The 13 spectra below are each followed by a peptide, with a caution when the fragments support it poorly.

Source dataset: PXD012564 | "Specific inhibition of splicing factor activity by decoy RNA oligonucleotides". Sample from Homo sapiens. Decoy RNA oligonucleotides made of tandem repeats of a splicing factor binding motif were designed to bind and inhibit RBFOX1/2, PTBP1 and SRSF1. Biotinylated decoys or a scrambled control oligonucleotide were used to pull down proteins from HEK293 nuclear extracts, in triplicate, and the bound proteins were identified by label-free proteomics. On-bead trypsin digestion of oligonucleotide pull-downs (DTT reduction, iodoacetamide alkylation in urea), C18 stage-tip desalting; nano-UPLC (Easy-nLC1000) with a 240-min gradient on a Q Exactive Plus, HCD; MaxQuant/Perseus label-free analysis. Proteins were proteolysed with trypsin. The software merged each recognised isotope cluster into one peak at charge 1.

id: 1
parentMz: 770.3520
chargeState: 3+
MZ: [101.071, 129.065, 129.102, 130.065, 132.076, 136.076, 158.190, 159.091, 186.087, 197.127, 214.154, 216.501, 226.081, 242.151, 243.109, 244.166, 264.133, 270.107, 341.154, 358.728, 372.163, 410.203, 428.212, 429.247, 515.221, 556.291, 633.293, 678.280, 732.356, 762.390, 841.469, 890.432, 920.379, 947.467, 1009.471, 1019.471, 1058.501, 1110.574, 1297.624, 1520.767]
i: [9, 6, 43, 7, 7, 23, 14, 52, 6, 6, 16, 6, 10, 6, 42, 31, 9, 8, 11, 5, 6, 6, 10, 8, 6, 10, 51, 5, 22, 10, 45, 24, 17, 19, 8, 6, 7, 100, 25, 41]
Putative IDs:
1) NQSQGYNQWQQGQFWGQKP [90%]
Modified residues: none | Formula: C103H141N31O31 | Intensity explained: 32% | Bond coverage: 8 of 18
Peaks accounted for: immonium Q at 101.071 | immonium Y at 136.076 | immonium W at 159.091 | b2-17 at 226.081 | b2 at 243.109 | y2 at 244.166 | y4 at 429.247 | b5 at 515.221 | b6 at 678.280 | y6 at 762.390 | b8 at 920.379 | y8 at 947.467 | y9-17 at 1058.501

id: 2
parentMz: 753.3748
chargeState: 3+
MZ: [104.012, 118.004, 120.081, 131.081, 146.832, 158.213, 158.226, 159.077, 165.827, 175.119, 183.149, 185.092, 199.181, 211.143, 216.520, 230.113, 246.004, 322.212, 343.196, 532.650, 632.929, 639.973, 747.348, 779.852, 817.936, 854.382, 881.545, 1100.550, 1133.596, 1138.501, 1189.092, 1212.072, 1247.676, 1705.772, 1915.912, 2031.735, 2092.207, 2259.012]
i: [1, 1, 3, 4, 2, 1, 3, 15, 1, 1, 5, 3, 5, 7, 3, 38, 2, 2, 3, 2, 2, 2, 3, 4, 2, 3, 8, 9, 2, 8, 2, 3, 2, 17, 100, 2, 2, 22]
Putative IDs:
1) SAALPIFSSFVSNW[+31.9898]DEATKR [35%]
Peaks accounted for: immonium F at 120.081 | a2 at 131.081 | b2 at 159.077 | y1 at 175.119 | LP-28 internal at 183.149 | LP internal at 211.143 | b3 at 230.113 | b4 at 343.196 | y13^2 at 779.852 | y9 at 1138.501 | y14 at 1705.772 | y16 at 1915.912

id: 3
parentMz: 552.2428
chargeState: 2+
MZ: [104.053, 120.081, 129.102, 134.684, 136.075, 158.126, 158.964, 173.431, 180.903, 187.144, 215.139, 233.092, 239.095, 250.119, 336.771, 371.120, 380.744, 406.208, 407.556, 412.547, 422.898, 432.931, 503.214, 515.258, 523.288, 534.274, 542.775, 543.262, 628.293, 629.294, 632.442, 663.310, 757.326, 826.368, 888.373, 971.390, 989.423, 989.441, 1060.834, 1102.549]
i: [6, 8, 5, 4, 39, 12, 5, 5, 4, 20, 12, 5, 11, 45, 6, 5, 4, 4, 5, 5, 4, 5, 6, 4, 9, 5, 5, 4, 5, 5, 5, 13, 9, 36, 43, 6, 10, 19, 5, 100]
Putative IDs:
1) NYYEQW[+15.9949]GK [75%]
Peaks accounted for: y1-18 at 129.102 | immonium Y at 136.075 | a2 at 250.119 | y3 at 406.208 | y4 at 534.274 | y5 at 663.310 | y6 at 826.368 | y7 at 989.441

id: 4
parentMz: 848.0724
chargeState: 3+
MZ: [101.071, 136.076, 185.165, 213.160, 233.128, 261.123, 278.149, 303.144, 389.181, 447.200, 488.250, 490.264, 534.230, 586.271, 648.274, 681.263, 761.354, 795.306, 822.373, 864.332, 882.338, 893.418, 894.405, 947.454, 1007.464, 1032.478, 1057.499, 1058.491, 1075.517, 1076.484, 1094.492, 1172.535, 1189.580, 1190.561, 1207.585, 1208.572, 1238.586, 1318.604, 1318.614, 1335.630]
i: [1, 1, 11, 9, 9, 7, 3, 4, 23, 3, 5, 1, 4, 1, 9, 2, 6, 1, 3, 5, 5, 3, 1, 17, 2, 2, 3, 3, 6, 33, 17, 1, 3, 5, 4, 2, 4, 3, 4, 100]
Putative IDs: unidentified

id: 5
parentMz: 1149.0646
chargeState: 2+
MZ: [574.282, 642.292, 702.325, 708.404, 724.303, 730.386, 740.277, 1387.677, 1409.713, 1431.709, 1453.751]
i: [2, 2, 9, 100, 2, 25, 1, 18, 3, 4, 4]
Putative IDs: unknown

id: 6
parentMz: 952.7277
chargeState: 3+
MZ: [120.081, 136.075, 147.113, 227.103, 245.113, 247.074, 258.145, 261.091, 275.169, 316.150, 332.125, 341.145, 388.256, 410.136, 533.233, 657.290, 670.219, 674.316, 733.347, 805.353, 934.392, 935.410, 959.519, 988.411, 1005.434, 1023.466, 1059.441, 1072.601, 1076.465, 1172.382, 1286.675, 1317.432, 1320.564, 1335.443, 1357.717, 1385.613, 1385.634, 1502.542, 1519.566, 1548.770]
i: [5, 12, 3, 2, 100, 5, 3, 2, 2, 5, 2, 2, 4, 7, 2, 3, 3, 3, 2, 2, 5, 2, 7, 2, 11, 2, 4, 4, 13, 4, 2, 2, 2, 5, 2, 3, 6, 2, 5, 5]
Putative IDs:
1) DMYMESEGGDGYLAPENGYLM[+15.9949]EAAPE with an M+1 precursor [70%]
2) DMYMESEGGDGYLAPEN[+0.9840]GYLM[+15.9949]EAAPE [20%]
The 1 Da shift has two readings: isotope or deamidation.
Peaks accounted for (top candidate): immonium Y at 136.075 | y2-18 at 227.103 | y2 at 245.113 | b2 at 247.074 | ME internal at 261.091 | y3 at 316.150 | PEN internal at 341.145 | b3 at 410.136 | b5 at 670.219 | PENGYL internal at 674.316 | b11 at 1172.382 | b12-18 at 1317.432 | b12 at 1335.443 | b14 at 1519.566

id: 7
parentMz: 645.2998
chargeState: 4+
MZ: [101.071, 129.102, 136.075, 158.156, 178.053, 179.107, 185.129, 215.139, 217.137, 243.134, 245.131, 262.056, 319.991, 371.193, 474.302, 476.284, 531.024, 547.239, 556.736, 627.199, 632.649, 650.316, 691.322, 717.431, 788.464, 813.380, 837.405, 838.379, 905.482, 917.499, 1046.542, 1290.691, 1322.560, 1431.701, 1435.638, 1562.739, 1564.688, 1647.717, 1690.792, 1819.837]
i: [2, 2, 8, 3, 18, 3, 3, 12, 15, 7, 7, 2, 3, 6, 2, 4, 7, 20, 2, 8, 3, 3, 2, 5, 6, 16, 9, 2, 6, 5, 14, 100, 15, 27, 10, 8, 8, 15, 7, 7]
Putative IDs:
1) M[+15.9949]YSHPLHNDPNLETVYTLC[+57.0215]EK with an M+1 precursor [80%]
Peaks accounted for: y1-18 at 129.102 | immonium Y at 136.075 | y5 at 650.316 | y6 at 813.380 | b11 at 1322.560 | b12 at 1435.638 | b13 at 1564.688 | b14-18 at 1647.717

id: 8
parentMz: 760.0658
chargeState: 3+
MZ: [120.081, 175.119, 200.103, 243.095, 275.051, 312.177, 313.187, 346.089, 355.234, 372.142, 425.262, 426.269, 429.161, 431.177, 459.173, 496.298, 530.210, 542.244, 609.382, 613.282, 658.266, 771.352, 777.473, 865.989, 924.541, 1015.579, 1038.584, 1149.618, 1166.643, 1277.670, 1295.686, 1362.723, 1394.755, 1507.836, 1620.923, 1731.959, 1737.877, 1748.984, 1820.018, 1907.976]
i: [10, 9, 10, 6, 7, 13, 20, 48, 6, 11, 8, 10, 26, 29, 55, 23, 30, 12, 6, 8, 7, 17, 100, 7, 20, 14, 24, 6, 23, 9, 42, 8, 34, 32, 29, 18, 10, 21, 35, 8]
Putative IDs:
1) C[+39.9949]MALAQLLVEQNFPAIAIHR [75%]
Peaks accounted for: immonium F at 120.081 | y1 at 175.119 | AQ internal at 200.103 | b2 at 275.051 | y2 at 312.177 | LAQ internal at 313.187 | b3 at 346.089 | QLL internal at 355.234 | y3 at 425.262 | LAQL internal at 426.269 | a4 at 431.177 | b4 at 459.173 | y4 at 496.298 | b5 at 530.210 | y5 at 609.382 | b6 at 658.266 | b7 at 771.352 | y7 at 777.473 | y15-18^2 at 865.989 | y8 at 924.541 | y9 at 1038.584 | y10-17 at 1149.618 | y10 at 1166.643 | y11-18 at 1277.670 | y11 at 1295.686 | y12 at 1394.755 | y13 at 1507.836 | y14 at 1620.923 | y15-17 at 1731.959 | y15 at 1748.984 | y16 at 1820.018

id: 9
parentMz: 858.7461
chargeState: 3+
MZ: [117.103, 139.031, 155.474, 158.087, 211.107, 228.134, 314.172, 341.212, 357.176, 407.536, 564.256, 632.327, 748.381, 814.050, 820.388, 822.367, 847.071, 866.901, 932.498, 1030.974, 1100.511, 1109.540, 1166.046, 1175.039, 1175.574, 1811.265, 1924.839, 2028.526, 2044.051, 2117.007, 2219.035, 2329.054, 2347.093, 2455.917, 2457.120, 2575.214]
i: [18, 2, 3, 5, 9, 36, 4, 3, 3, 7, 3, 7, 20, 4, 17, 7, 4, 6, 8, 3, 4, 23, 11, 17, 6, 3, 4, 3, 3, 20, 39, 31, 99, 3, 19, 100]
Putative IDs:
1) VQETGDIVISNAYVDLAPTSGTSAK + a calcium ion in place of two protons (+37.947 Da) (site open) [40%]
Peaks accounted for: b2-17 at 211.107 | b2 at 228.134 | b3 at 357.176 | y8 at 748.381 | y17^2 at 866.901 | y10 at 932.498 | y22-18^2 at 1100.511 | y22^2 at 1109.540 | y21 at 2117.007 | y23-18 at 2329.054 | y23 at 2347.093 | y24-18 at 2457.120

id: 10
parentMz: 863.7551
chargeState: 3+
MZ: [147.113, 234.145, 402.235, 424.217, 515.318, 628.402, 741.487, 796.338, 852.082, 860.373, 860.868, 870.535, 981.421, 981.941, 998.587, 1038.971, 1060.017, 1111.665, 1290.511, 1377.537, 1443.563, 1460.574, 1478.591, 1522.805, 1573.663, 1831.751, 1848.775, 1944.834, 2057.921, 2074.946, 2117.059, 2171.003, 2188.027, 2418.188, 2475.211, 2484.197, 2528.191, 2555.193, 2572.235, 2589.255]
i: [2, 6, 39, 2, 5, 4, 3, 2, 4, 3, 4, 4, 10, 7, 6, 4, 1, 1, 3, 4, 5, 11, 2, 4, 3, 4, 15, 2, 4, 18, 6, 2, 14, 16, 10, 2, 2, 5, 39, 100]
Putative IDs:
1) NGPGFHNDIDSNSTIQEILIPASK with a sodium ion in place of a proton (+21.982 Da); the site is not settled [90%]
Peaks accounted for: y1 at 147.113 | y2 at 234.145 | y4 at 402.235 | y5 at 515.318 | y6 at 628.402 | y7 at 741.487 | b15^2 at 796.338 | b16^2 at 860.373 | b16^2 iso1 at 860.868 | y8 at 870.535 | y9 at 998.587 | y10 at 1111.665 | b12 at 1290.511 | b13 at 1377.537 | b14-18 at 1460.574 | b14 at 1478.591 | b15-18 at 1573.663 | b17-17 at 1831.751 | b17 at 1848.775 | b18-17 at 1944.834 | b19-17 at 2057.921 | b19 at 2074.946 | y19 at 2117.059 | b20-17 at 2171.003 | b20 at 2188.027 | y22 at 2418.188 | y23 at 2475.211 | p at 2589.255

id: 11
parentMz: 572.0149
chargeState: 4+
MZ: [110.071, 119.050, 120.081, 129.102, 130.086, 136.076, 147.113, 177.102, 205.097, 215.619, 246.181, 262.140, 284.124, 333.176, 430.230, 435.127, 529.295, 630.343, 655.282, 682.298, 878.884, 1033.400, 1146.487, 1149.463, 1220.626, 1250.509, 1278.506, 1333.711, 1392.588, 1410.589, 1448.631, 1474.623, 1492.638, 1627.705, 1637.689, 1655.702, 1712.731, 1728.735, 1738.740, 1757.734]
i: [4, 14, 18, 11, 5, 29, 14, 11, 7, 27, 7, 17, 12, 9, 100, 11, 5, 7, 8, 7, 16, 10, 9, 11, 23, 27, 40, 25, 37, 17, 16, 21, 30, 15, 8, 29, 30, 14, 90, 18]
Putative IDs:
1) GDWSVGAPGGVQEITYTVPADK with a calcium ion in place of two protons (+37.947 Da); the site is not settled [40%]
Peaks accounted for: y1-18 at 129.102 | y1-17 at 130.086 | immonium Y at 136.076 | y1 at 147.113 | y4^2 at 215.619 | y2 at 262.140 | PAD internal at 284.124 | y3 at 333.176 | y4 at 430.230 | y5 at 529.295 | y6 at 630.343 | b12 at 1149.463 | a13 at 1250.509 | b13 at 1278.506 | b15-18 at 1474.623 | b15 at 1492.638 | a16 at 1627.705 | b16-18 at 1637.689 | b16 at 1655.702 | b17-18 at 1738.740

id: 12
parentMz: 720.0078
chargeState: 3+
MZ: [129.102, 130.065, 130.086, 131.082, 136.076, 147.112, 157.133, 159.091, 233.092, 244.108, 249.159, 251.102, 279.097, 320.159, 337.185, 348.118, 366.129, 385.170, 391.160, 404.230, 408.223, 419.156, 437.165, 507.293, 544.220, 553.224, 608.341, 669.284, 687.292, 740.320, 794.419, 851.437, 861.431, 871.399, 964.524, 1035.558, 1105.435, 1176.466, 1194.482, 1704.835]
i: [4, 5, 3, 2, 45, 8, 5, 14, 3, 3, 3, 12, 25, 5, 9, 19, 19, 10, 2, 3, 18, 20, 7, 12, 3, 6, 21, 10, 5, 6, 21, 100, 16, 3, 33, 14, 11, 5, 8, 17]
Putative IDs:
1) YDSAPATDGSGTALGWTVAW[+3.9949]K [90%]
Modified residues: oxidation to kynurenine on W20 | Formula: C96H140N24O33 | Intensity explained: 90% | Bond coverage: 12 of 20
Peaks accounted for: y1-18 at 129.102 | y1-17 at 130.086 | immonium Y at 136.076 | y1 at 147.112 | immonium W at 159.091 | GW internal at 244.108 | a2 at 251.102 | b2 at 279.097 | y2-17 at 320.159 | y2 at 337.185 | b3-18 at 348.118 | b3 at 366.129 | PATD internal at 385.170 | y3 at 408.223 | b4-18 at 419.156 | b4 at 437.165 | y4 at 507.293 | y5 at 608.341 | y6 at 794.419 | y7 at 851.437 | y17^2 at 861.431 | y8 at 964.524 | y9 at 1035.558 | b12-18 at 1105.435 | b13-18 at 1176.466 | b13 at 1194.482 | y17-17 at 1704.835

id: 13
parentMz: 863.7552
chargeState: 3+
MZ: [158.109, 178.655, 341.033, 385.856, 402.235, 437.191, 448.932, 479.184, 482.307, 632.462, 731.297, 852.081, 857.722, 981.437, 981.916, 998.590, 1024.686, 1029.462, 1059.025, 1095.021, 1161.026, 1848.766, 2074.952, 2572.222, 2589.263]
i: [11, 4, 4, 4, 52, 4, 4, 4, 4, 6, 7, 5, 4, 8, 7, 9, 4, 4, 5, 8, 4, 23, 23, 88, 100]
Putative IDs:
1) NGPGFHNDIDSNSTIQEILIPASK plus a sodium ion in place of a proton (+21.982 Da), site not determined [40%]
Peaks accounted for: y4 at 402.235 | b14-17^2 at 731.297 | b18^2 at 981.437 | y9 at 998.590 | b19-17^2 at 1029.462 | y19^2 at 1059.025 | b17 at 1848.766 | b19 at 2074.952 | p at 2589.263